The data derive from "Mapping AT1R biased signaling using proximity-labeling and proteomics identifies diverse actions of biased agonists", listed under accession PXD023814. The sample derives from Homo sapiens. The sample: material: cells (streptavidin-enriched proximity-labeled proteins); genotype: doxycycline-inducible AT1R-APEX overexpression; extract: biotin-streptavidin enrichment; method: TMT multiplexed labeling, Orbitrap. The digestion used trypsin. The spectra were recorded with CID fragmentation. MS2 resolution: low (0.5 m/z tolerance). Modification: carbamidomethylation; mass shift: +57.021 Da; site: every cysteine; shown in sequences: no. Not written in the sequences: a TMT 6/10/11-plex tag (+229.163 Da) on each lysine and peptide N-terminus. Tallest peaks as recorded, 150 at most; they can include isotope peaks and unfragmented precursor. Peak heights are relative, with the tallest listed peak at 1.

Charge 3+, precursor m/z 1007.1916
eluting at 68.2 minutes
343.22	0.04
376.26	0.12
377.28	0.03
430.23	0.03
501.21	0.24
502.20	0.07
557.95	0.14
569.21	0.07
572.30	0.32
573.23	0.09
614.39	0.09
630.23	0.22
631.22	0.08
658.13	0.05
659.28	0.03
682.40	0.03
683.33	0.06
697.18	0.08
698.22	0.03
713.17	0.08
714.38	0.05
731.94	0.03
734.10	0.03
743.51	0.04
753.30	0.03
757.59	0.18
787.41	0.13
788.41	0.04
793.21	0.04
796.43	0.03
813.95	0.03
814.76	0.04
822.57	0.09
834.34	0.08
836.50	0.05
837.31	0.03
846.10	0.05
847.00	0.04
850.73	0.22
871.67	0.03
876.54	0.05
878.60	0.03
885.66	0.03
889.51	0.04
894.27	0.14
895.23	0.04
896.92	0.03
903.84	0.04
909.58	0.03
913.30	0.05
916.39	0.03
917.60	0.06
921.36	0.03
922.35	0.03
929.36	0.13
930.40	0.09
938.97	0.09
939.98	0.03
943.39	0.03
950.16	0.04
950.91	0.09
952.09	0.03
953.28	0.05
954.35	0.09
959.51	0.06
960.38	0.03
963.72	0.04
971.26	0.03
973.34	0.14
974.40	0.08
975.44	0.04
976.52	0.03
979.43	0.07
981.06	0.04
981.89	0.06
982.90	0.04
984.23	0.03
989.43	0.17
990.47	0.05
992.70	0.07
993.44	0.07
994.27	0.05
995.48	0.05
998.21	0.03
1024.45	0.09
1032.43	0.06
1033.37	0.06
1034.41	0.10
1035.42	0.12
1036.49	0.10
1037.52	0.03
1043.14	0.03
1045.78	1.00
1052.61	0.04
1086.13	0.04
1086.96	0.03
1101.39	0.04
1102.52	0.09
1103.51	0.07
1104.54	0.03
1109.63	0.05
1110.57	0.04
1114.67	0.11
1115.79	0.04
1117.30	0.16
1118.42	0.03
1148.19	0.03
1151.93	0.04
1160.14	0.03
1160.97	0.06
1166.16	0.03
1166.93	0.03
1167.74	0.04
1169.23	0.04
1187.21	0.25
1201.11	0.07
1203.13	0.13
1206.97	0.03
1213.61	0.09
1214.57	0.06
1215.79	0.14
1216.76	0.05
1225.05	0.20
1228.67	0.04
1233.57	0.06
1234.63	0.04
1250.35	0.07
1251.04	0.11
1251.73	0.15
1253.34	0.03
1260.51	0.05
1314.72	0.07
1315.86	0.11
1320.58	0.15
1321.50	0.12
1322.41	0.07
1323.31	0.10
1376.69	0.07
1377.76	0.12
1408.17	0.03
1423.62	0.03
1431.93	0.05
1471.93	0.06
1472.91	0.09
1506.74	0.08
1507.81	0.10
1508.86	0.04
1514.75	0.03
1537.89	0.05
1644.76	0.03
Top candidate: TVALVTDNAVYHWSMEGESQPVK 99%
Modified residues: only the fixed ones
Backbone bonds with an ion: 17 of 22
Species: Homo sapiens
Observed mass: 3018.553 Da
Stretches of unproven order: T1-V2, V5-D7, S19-Q20, P21-V22
Peak assignments:
1045.78 → y16++
572.30 → y3+
501.21 → b3+
850.73 → b13++
1225.05 → b20++
757.59 → b12++
989.43 → y15++
1117.30 → b18++
1320.58 → y10+
894.27 → b14++
973.34 → y7+
557.95 → b9++
787.41 → y5+
929.36 → b7+
1321.50 → y10+ M+1
376.26 → y1+
1251.04 → y20-H2O++
1114.67 → b9+
573.23 → y3+ M+1
1024.45 → b16++
1213.61 → b10+
950.91 → b15-NH3++ or b15-H2O++
822.57 → y12++
1102.52 → y8+
930.40 → b7+ M+1
614.39 → b4+
974.40 → y7+ M+1
1506.74 → y11+
502.20 → b3+ M+1
1376.69 → b11+
1214.57 → b10+ M+1
1233.57 → y9+
788.41 → y5+ M+1
1115.79 → b9+ M+1
1234.63 → y9+ M+1
903.84 → y13++
916.39 → y6+
796.43 → b6-H2O+
377.28 → y1+ M+1
682.40 → y4-H2O+
430.23 → b2+